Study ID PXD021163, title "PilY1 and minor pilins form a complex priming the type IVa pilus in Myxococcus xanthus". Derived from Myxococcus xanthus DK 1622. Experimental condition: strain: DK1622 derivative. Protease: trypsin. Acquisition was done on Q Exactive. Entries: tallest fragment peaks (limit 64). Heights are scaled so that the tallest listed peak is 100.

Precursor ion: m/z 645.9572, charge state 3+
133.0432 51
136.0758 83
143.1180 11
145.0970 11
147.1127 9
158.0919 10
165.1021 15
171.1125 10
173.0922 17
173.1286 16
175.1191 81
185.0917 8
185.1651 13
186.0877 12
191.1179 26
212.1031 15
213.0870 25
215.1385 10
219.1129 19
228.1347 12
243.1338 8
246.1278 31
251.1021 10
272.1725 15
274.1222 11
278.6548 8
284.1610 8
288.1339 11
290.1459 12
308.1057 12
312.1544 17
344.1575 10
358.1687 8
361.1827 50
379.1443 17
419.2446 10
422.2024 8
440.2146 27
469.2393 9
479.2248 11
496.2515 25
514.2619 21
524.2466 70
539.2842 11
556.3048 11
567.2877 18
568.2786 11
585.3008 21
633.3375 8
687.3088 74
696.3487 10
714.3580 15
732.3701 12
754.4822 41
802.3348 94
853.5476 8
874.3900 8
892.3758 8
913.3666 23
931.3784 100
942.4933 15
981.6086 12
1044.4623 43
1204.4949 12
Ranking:
* ATGQGVAFC[Carbamidomethyl]IEDYYADR, probability 99%
PTMs: carbamidomethylation on C9 | Formula: C84H122N22O29S | Monoisotopic mass: 1934.8469 Da | Error: +1.5 ppm | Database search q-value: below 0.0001 | Protein: Glu/Leu/Phe/Val dehydrogenase family protein (MXAN_4327, Q1D4C2) | Precursor neutral mass: 1934.850 Da | Residues whose order the peaks leave open: A1-T2, G3-Q4, G5-V6
Ions assigned: 931.3784 (y7) | 802.3348 (y6) | 136.0758 (imm Y) | 175.1191 (y1) | 687.3088 (y5) | 524.2466 (y4) | 133.0432 (imm C(cam)) | 361.1827 (y3) | 1044.4623 (y8) | 246.1278 (internal-C[Carbamidomethyl]I-CO) | 191.1179 (internal-AF-CO) | 496.2515 (b6-H2O) | 913.3666 (y7-H2O) | 514.2619 (b6) | 585.3008 (b7) | 219.1129 (internal-AF) | 567.2877 (b7-H2O) | 173.0922 (b2) | 379.1443 (internal-AFC[Carbamidomethyl]) | 714.3580 (b8-H2O) | 212.1031 (b3-H2O) | 732.3701 (b8) | 308.1057 (internal-FC[Carbamidomethyl]) | 290.1459 (y2) | 186.0877 (internal-GQ) | 228.1347 (internal-GVA) | 1204.4949 (y9) | 274.1222 (internal-C[Carbamidomethyl]I) | 145.0970 (a2) | 143.1180 (internal-VA-CO) | 158.0919 (y1-NH3) | 215.1385 (internal-IE-CO) | 344.1575 (y5^2+) | 171.1125 (internal-VA) | 874.3900 (b9-H2O) | 243.1338 (internal-IE) | 358.1687 (b4)